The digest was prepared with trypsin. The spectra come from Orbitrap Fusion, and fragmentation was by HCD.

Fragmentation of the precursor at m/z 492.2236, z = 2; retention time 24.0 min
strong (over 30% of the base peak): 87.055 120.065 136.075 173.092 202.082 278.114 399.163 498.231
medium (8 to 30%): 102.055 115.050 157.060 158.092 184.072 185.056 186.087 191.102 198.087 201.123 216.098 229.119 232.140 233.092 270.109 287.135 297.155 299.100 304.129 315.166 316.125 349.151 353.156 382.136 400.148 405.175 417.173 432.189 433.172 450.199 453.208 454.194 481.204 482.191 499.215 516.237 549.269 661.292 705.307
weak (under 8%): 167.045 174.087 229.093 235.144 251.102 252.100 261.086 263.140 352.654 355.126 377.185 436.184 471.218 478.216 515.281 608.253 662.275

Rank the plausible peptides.
SNNTVYNAT
ID confidence: confident

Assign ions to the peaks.
imm N = 87.055, y1-H2O = 102.055, y1 = 120.065, imm Y = 136.075, internal NA-CO = 158.092, y2-H2O = 173.092, a2 = 174.087, b2-H2O = 184.072, b2-NH3 = 185.056, internal NA = 186.087, y2 = 191.102, internal NT-H2O = 198.087, internal TV = 201.123, b2 = 202.082, internal NT = 216.098, internal NN = 229.093, internal VY-CO = 235.144, internal VY = 263.140, internal YN = 278.114, y3-H2O = 287.135, internal NTV-H2O = 297.155, b3-NH3 = 299.100, internal NTV = 315.166, b3 = 316.125, internal YNA = 349.151, internal VYN = 377.185, b4-H2O = 399.163, b4-NH3 = 400.148, b4 = 417.173, y4-H2O = 450.199, b5-H2O = 498.231, b5-NH3 = 499.215, b5 = 516.237, y5-H2O = 549.269, b6-H2O = 661.292, b6-NH3 = 662.275